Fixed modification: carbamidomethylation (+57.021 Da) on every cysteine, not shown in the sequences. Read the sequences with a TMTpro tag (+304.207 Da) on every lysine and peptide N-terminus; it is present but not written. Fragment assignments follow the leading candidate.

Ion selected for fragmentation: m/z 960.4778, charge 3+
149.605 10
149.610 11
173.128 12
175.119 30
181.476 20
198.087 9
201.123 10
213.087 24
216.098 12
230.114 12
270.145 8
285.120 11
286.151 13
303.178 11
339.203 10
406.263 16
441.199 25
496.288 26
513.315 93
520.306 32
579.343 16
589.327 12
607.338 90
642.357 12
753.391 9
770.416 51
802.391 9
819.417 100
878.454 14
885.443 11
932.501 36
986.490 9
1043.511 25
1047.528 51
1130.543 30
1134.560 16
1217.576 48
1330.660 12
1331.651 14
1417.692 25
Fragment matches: 819.417 (b5), 513.315 (y4), 607.338 (b3), 770.416 (y6), 1047.528 (b7), 1217.576 (y11), 932.501 (b6), 520.306 (b2), 1130.543 (y10), 175.119 (y1), 496.288 (y4-NH3), 441.199 (internal PDLD), 1043.511 (y9), 1417.692 (y13), 213.087 (internal PD), 1134.560 (b8), 579.343 (a3), 406.263 (b1), 1331.651 (b10-H2O), 286.151 (y2-NH3), 1330.660 (y12), 589.327 (b3-H2O), 173.128 (internal SL-CO), 642.357 (y5), 216.098 (internal SQ), 885.443 (y7), 303.178 (y2), 339.203 (internal PLQ), 201.123 (internal SL), 753.391 (y6-NH3), 802.391 (b5-NH3), 986.490 (y8), 198.087 (internal SQ-H2O)
Likeliest peptide: TNSPDLDSQSLSLSSGTDQEPLQR
Posterior probability: 99%
Modifications: only the fixed ones
Molecular formula: C112[13C]7H196N32[15N]2O48
Intensity explained: 91%
Bond coverage: 19 of 23
Protein match: Actin-binding LIM protein 2 (Ablim2, Q8BL65)
Species: Mus musculus

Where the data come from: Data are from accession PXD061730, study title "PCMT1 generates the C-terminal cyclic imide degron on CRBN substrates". Species in the dataset: Homo sapiens and Mus musculus. Sample conditions: run type: fraction series; material: hippocampus; tmt channels: wild type and Crbn knockout mice (4 each); fraction: 14. Digestion: trypsin. The instrument in this experiment was Orbitrap Eclipse; ions were fragmented by HCD.